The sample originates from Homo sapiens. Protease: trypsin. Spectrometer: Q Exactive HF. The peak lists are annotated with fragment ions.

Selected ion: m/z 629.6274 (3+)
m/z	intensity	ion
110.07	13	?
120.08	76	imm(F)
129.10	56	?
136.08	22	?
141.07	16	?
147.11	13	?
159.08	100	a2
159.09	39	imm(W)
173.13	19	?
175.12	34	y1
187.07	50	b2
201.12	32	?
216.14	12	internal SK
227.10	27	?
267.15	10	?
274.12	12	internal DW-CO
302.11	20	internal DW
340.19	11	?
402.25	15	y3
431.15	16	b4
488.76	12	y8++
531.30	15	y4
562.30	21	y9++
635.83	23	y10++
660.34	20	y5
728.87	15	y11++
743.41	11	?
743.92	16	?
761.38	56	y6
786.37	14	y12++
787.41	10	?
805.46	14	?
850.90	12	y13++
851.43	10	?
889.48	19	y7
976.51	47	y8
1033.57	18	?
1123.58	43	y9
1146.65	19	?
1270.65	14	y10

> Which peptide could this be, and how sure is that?
1. DAEDWFFSKTEELNR 99%

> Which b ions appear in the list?
b2 and b4.